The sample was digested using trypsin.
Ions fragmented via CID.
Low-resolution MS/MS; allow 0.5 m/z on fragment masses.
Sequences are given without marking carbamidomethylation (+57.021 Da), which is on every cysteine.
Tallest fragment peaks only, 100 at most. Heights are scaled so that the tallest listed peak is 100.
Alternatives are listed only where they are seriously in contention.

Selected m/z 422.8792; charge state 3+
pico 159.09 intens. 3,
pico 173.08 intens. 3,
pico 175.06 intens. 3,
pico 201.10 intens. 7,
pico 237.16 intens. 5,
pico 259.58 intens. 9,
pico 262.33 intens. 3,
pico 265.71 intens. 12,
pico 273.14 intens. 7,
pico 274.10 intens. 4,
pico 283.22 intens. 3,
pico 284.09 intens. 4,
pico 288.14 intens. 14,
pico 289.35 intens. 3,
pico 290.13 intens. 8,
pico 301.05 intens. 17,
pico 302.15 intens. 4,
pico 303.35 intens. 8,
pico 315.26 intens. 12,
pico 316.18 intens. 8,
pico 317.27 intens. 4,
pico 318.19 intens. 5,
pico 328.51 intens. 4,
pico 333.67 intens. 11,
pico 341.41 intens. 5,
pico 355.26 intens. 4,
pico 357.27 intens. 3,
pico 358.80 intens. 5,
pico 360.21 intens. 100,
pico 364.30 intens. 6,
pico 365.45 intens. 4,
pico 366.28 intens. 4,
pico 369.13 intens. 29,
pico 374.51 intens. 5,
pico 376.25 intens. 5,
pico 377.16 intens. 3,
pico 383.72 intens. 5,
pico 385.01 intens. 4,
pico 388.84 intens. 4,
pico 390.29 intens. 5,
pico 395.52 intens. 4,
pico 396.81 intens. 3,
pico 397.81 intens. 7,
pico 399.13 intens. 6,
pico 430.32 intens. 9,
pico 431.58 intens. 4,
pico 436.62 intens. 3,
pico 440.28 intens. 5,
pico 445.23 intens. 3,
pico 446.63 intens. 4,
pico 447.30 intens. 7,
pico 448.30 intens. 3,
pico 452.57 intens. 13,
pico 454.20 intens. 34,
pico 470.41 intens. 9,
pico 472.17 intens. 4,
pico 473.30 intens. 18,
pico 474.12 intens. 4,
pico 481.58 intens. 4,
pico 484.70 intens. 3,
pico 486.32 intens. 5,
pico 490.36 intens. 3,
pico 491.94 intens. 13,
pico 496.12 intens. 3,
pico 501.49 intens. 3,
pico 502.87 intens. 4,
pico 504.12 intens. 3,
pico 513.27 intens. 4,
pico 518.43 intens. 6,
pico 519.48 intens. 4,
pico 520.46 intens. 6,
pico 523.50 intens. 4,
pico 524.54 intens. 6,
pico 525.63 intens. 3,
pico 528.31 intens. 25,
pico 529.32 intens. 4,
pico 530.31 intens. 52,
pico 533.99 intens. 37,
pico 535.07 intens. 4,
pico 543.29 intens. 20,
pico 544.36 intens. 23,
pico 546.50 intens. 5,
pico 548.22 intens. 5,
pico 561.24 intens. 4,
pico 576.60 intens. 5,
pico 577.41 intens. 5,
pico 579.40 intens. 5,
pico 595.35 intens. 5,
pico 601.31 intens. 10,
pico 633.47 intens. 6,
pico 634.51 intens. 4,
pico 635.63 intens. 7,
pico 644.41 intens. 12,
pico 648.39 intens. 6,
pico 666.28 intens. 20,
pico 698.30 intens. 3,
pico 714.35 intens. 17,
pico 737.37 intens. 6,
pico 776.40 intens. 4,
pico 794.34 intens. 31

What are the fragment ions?
360.21,y3
473.30,y4
530.31,y5
265.71,y5²⁺
601.31,y6
301.05,y6²⁺
533.99,y10²⁺
201.10,b2
595.35,b5
666.28,b6
333.67,b6²⁺
737.37,b7
369.13,b7²⁺
794.34,b8
454.20,b9²⁺
173.08,a2
474.12,y4 M+1

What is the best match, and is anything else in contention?
  VTFSCAAGLGQR - 99%

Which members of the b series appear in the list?
b2, b5, b6, b7, b8 and b9.

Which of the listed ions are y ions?
y3, y4, y5, y6 and y10.